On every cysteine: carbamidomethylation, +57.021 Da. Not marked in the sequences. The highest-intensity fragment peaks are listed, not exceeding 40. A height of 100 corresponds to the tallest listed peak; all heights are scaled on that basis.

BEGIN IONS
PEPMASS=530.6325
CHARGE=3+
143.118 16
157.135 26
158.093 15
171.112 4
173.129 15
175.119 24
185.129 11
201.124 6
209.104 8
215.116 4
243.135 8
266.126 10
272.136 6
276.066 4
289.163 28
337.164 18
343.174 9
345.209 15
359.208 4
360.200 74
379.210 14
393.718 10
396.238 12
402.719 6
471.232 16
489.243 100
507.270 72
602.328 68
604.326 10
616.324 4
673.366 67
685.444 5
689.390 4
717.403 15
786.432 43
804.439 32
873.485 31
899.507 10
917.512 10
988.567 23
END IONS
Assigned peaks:
a2: 143.118
int IA-CO: 157.135
y1-NH3: 158.093
b2: 171.112
int IS-CO: 173.129
y1: 175.119
int IA: 185.129
int IS: 201.124
int AH: 209.104
y2-NH3: 215.116
int IE: 243.135
int HQ: 266.126
y3-NH3: 272.136
y3: 289.163
int AHQ: 337.164
y4-NH3: 343.174
b7 2+: 359.208
y4: 360.200
b4: 379.210
b8-H2O 2+: 393.718
b8 2+: 402.719
y5-H2O: 471.232
y5: 489.243
b5: 507.270
y6: 602.328
b6: 604.326
y7: 673.366
b7: 717.403
b8: 804.439
y9: 873.485
b9-H2O: 899.507
b9: 917.512
b10: 988.567
Suggested sequence: AVAHQPISIAIEAGGR [0.99]
Modifications: none | Chemical formula: C69H116N22O21 | Calculated mass: 1588.8685 Da | Precursor mass error: +4.5 ppm | Share of listed intensity explained: 90% | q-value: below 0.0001 | Measured neutral mass: 1588.876 Da | Order taken from the database: A1-V2, A3-H4

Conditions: Organism(s): Arabidopsis thaliana. Conditions of this sample: strain: Col-0; genotype: wild type; material: seedlings (cotyledons); treatment: none (no lincomycin); time: 6 days after sowing; extract: soluble protein fraction. The sample was digested using trypsin. Instrument used: Q Exactive.